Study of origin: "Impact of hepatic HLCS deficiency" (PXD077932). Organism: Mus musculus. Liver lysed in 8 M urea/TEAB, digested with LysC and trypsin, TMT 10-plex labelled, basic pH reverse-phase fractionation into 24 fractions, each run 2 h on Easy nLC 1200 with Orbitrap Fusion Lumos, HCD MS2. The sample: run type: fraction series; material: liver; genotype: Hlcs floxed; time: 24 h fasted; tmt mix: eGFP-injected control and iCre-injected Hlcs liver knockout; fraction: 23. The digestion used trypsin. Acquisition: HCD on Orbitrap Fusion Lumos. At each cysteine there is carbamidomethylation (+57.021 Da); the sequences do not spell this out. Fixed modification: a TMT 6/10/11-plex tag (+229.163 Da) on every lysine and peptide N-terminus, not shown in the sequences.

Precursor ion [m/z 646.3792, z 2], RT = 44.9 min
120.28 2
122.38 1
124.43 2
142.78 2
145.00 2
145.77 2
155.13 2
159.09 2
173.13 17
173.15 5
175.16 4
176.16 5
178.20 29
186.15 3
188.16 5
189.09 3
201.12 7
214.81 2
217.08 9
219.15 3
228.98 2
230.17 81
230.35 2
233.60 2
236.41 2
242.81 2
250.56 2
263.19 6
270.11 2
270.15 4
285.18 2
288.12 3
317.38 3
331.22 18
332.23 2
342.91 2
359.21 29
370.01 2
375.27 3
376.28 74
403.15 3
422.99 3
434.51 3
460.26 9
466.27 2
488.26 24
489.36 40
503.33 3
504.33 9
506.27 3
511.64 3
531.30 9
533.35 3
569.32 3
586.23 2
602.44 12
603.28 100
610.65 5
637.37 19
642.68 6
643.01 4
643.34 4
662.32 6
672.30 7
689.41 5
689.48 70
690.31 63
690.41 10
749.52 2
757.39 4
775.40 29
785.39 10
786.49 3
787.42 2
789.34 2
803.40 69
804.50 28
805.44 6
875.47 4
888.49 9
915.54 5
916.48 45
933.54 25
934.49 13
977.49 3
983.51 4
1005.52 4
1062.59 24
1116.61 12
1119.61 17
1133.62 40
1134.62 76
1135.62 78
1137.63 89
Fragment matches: 376.28 -> y1 +K | 489.36 -> y2 +I | 602.44 -> y3 +I | 689.48 -> y4 +S | 804.50 -> y5 +D | 933.54 -> y6 +E | 359.21 -> b1 +E | 488.26 -> b2 +E | 603.28 -> b3 +D | 690.31 -> b4 +S | 803.40 -> b5 +I | 916.48 -> b6 +I | 786.49 -> y5-H2O | 915.54 -> y6-H2O | 672.30 -> b4-H2O | 785.39 -> b5-H2O | 331.22 -> a1 | 460.26 -> a2 | 662.32 -> a4 | 775.40 -> a5 | 888.49 -> a6 | 637.37 -> parent-H2O++ | 173.13 -> internal SI-CO | 201.12 -> internal SI | 230.17 -> cleaved tag
Likeliest peptide: EEDSIIK - firm, 99%
Modifications: only the fixed ones; Calculated monoisotopic mass: 1290.7437 Da; Precursor mass error: +0.1 ppm; Share of listed intensity explained: 58%; Cleavages seen: 6 of 6; Precursor neutral mass: 1290.744 Da; Order not shown by the fragments: none